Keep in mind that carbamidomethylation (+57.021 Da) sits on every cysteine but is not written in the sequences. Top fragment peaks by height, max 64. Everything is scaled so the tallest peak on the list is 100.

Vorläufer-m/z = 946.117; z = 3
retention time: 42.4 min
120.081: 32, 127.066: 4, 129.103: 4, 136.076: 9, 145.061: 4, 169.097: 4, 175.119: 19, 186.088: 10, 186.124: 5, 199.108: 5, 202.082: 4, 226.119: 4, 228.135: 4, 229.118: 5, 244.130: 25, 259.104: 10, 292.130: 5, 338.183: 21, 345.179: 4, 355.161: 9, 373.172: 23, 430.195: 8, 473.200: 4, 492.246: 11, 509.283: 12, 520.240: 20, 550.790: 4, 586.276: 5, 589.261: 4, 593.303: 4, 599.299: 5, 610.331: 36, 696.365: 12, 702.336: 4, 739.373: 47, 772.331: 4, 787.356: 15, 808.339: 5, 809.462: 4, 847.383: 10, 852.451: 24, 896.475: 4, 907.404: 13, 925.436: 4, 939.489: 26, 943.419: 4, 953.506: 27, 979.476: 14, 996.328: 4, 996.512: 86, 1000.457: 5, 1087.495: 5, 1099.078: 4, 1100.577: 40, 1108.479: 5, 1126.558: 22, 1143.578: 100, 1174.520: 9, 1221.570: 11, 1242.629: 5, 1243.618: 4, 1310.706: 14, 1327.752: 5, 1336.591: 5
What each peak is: y1 +R 175.119; y2 +Y 338.183; y3 +K(+43.01) 509.283; y4 +T 610.331; y5 +E 739.373; y6 +L 852.451; y7 +S 939.489; y8 +G 996.512; y9 +F 1143.578; b2 +SG 145.061; b3 +V 244.130; b4 +E 373.172; b5 +F 520.240; b9 808.339; b12 +VSN 1108.479; b13 +L 1221.570; b14 +D 1336.591; y4-NH3 593.303; y8-NH3 979.476; y9-NH3 1126.558; b3-H2O 226.119; b4-H2O 355.161; b6-H2O 589.261; a4 345.179; a5 492.246; internal-SN 202.082; internal-NL 228.135; internal-VE 229.118; internal-SGN 259.104; internal-FGS 292.130; internal-SNLD 430.195; imm. F 120.081; imm. Y 136.076
Top candidate: SGVEFSSGGVSNLDSGNVFGSLETK(+43.01)YR, very likely, 90%
Modifications: carbamylation on K25 | Theoretical neutral mass: 2835.3311 Da | Explained intensity: 72% | Bond coverage: 17 of 26 | Source protein: Per a 19 allergen (A0A9E7VBS4) | Protein positions: 36-62 | Protein's organism: Periplaneta americana | Neutral mass: 2835.329 Da | Stretches of unproven order: S1-G2, S6-G9, V10-N12, S15-V18

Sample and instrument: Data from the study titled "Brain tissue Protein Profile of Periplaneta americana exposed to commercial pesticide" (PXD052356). The material is from Periplaneta americana. Sample details: material: brain tissue; treatment: commercial pesticide (Laxman Rekha). The digesting enzyme was trypsin. Mass spectrometer Q Exactive, fragmentation HCD.